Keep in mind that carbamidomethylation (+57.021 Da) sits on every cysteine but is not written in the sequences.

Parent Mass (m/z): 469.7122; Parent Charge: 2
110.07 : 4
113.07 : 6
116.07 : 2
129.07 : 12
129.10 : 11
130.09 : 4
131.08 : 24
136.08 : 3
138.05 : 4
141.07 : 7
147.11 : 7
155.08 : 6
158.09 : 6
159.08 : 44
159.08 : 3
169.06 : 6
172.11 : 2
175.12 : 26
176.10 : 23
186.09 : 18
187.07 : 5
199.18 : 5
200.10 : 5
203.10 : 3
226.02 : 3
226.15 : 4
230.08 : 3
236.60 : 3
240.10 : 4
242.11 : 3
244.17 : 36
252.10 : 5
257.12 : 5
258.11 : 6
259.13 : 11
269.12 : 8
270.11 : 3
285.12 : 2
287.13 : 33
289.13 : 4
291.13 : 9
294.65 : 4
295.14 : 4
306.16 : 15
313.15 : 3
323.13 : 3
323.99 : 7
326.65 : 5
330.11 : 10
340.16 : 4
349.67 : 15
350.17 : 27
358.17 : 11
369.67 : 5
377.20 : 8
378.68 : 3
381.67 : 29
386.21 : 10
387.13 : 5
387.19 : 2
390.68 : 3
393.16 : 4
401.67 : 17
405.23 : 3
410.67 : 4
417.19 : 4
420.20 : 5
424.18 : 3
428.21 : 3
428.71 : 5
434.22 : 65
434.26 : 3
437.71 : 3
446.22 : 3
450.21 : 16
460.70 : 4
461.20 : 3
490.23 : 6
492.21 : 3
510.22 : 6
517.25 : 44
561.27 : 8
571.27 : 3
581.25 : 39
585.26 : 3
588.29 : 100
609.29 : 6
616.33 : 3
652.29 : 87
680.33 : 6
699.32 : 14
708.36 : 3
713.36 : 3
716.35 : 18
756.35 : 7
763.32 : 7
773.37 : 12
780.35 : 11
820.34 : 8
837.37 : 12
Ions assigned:
ion	m/z
y1 +R	175.12
y2 +M	306.16
y3 +A	377.20
y4 +G	434.22
y5 +M(+15.99)	581.25
y5^2	291.13
y6 +A	652.29
y6^2	326.65
y7 +Q	780.35
y7^2	390.68
y8 +G	837.37
b2 +TG	159.08
b3 +Q	287.13
b4 +A	358.17
y1-NH3	158.09
y2-NH3	289.13
y4-NH3	417.19
y5-CH4SO	517.25
y5-CH4SO^2	259.13
y6-CH4SO	588.29
y6-CH4SO^2	294.65
y7-CH4SO	716.35
y7-NH3	763.32
y8-CH4SO	773.37
y8-NH3	820.34
y8-NH3^2	410.67
b2-H2O	141.07
b3-H2O	269.12
b3-NH3	270.11
b4-H2O	340.16
a2	131.08
precursor-CH4SO^2	437.71
precursor-H2O^2	460.70
precursor-NH3^2	461.20
internal-GA	129.07
internal-QA-CO	172.11
internal-GQ	186.09
internal-QA	200.10
internal-GQA	257.12
Matches: {"TGQAM(+15.99)GAMR": 0.99}
Mods: oxidation on M5
Calculated monoisotopic mass: 937.4110 Da
Precursor error: -1.2 ppm
Explained intensity: 62%
Cleavages seen: 8 of 8
Precursor neutral mass: 937.410 Da
Residues whose order the peaks leave open: none

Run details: The peptides result from digestion with trypsin. The instrument in this experiment was Orbitrap Exploris 480; ions were fragmented by HCD.